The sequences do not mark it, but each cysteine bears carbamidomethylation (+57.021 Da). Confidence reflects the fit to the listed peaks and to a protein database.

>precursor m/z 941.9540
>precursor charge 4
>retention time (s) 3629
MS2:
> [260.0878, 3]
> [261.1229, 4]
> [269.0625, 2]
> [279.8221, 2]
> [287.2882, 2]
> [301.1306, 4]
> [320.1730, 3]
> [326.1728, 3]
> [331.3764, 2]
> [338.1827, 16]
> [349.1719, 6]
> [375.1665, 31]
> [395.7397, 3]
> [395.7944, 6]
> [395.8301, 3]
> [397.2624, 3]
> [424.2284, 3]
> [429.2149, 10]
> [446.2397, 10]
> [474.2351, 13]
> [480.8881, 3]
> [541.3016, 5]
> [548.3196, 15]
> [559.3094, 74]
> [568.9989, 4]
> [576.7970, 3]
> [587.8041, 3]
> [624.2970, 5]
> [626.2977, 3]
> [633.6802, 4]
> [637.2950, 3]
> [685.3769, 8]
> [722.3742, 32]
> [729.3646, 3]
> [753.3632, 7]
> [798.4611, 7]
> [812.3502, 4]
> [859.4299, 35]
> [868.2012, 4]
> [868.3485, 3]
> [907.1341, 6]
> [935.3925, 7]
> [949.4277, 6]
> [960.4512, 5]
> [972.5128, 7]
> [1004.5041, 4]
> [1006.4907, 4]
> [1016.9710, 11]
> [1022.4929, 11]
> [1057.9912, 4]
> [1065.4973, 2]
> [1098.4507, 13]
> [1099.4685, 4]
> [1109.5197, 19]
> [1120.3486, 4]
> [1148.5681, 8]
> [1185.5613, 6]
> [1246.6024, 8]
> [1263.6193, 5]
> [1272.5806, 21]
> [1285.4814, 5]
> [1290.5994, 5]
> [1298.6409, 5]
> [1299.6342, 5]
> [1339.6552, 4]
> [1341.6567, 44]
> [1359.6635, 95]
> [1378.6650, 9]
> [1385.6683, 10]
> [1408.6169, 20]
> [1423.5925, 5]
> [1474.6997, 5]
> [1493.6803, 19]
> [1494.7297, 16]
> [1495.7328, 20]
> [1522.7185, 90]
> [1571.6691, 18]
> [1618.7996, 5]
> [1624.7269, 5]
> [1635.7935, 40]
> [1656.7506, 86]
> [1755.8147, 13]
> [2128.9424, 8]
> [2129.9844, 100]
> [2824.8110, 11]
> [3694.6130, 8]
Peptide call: IHSPIHLSNTSGDYIPNYVYDDQYIHYPLDSK - near certain, 99%
Mods: none | Formula: C172H246N42O54 | Mass error: +2.0 ppm | Bonds covered: 18 of 31
Ion assignments: y17 = 2129.9844 | b13 = 1359.6635 | b14 = 1522.7185 | y13 = 1656.7506 | y5 = 559.3094 | b13-H2O = 1341.6567 | b15 = 1635.7935 | y7 = 859.4299 | y6 = 722.3742 | internal-PNY = 375.1665 | a14 isotope = 1495.7328 | y12 = 1493.6803 | b3 = 338.1827 | a14 = 1494.7297 | b5 = 548.3196 | y14 = 1755.8147 | internal-PNYV = 474.2351 | y16^2 = 1016.9710 | y11 = 1378.6650 | y10-NH3 = 1246.6024 | b6 = 685.3769 | y8 = 972.5128 | b7 = 798.4611 | b14-NH3^2 = 753.3632 | b21-NH3^2 = 1185.5613 | y3 = 349.1719 | y5-H2O = 541.3016 | b15-NH3 = 1618.7996 | y10 = 1263.6193 | internal-HY = 301.1306 | internal-YP = 261.1229 | internal-PLD = 326.1728 | internal-SGD = 260.0878 | b3-H2O = 320.1730 | internal-PNYVY = 637.2950 | y17^2 = 1065.4973

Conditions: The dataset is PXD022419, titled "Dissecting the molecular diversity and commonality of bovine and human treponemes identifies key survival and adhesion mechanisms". Sample conditions: organism: Treponema phagedenis; material: cell pellet. Cleavage enzyme: trypsin. The mass spectrometer was Q Exactive.